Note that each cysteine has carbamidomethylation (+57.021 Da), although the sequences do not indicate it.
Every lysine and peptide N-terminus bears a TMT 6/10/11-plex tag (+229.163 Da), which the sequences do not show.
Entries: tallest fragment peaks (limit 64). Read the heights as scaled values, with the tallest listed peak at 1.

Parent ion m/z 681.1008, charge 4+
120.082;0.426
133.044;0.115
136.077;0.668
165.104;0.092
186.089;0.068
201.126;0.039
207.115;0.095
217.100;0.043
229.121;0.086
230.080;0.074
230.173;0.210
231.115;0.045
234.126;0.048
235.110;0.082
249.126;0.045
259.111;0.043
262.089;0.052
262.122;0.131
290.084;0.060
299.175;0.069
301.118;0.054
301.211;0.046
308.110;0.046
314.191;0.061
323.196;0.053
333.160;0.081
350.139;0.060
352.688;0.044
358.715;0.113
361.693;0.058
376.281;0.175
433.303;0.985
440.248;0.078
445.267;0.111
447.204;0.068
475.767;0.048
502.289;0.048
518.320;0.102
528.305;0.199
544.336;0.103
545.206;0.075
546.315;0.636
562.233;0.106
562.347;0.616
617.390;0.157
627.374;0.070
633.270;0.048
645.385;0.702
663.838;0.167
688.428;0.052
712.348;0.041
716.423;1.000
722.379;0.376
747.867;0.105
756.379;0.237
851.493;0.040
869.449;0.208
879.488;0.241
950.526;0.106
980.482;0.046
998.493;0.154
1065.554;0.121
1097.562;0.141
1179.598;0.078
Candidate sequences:
#1 AGSTVAYADNFNAIVEFCEGK: firm
Modifications: only the fixed ones; Monoisotopic mass: 2720.3522 Da; Error: +8.1 ppm; Share of listed intensity explained: 86%; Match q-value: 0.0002; Protein's organism: Desulfitobacterium hafniense; Measured neutral mass: 2720.374 Da
Identified fragments: 376.281 y1, 433.303 y2, 562.347 y3, 722.379 y4, 361.693 y4 2+, 869.449 y5, 998.493 y6, 1097.562 y7, 301.211 b1, 445.267 b3, 546.315 b4, 645.385 b5, 716.423 b6, 879.488 b7, 950.526 b8, 1065.554 b9, 1179.598 b10, 544.336 y3-H2O, 352.688 y4-H2O 2+, 980.482 y6-H2O, 528.305 b4-H2O, 627.374 b5-H2O, 518.320 a4, 617.390 a5, 688.428 a6, 851.493 a7, 186.089 internal NA, 201.126 internal TV, 207.115 internal AY-CO, 229.121 internal VE, 230.080 internal DN, 234.126 internal NF-CO, 235.110 internal AY, 262.089 internal CE-CO, 262.122 internal NF, 290.084 internal CE, 299.175 internal NAI, 301.118 internal ADN, 308.110 internal FC, 333.160 internal FNA, 350.139 internal YAD, 447.204 internal NFNA, 120.082 F immonium, 133.044 C(cam) immonium, 136.077 Y immonium, 230.173 cleaved tag

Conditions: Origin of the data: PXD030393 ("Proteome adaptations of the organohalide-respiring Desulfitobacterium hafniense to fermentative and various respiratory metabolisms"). The sample derives from Desulfitobacterium hafniense DCB-2. Recorded for this sample: strain: DCB-2; material: cells; extract: OFF-Gel peptide fraction; fraction: 01. Protease used: trypsin. Fragmentation by HCD; spectra measured on Orbitrap Fusion Lumos.